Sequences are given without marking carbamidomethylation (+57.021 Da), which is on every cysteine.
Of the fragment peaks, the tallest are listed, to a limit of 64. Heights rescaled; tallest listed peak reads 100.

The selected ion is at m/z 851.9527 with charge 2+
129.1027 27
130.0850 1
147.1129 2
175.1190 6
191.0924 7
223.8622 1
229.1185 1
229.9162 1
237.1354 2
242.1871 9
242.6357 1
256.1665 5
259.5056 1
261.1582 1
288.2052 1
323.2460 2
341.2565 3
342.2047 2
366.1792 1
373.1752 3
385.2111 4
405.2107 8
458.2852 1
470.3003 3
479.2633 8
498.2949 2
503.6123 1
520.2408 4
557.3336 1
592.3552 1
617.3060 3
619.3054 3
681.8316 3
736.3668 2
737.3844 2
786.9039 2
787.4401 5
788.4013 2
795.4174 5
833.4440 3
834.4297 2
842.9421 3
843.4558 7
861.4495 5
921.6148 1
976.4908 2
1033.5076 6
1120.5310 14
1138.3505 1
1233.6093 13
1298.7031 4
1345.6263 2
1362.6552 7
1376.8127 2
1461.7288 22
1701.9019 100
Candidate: IKVELSGDNKVDGSNK (high, 99%)
PTMs: none
Elemental formula: C71H123N21O27
Calculated monoisotopic mass: 1701.8897 Da
Precursor mass error: +0.7 ppm
From protein: ATP-dependent zinc metalloprotease FtsH (ftsH1, A0ABY3Z1S7)
Order not fixed by the main ion series: G7-D8, N9-K10, G13-S14
Identified fragments: y(1)-H2O = 129.1027, y(1)-NH3 = 130.0850, y(1) = 147.1129, b(2) = 242.1871, y(2) = 261.1582, b(3)-H2O = 323.2460, b(3) = 341.2565, int(VEL) = 342.2047, int(LSGD) = 373.1752, y(4) = 405.2107, b(4) = 470.3003, y(5) = 520.2408, y(12)++ = 617.3060, y(6) = 619.3054, y(13)++ = 681.8316, y(15)-NH3++ = 786.9039, y(15)++ = 795.4174, p-H2O++ = 842.9421, p-NH3++ = 843.4558, y(8) = 861.4495, y(10) = 1033.5076, y(11) = 1120.5310, y(12) = 1233.6093, b(12) = 1298.7031, y(13)-NH3 = 1345.6263, y(13) = 1362.6552, y(14) = 1461.7288

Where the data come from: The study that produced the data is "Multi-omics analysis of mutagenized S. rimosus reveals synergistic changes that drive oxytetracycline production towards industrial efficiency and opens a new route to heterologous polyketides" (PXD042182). Derived from Streptomyces rimosus subsp. rimosus. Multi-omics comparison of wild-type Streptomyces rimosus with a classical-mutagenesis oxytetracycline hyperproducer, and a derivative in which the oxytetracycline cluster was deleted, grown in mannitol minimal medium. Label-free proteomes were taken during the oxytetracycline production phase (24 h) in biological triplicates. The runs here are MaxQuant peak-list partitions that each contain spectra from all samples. Sample details: material: cells. Cleaved with trypsin. Spectra were acquired on Q Exactive HF. These are deconvoluted peaks, so an ion of higher charge, the precursor included, can appear at its 1+ m/z.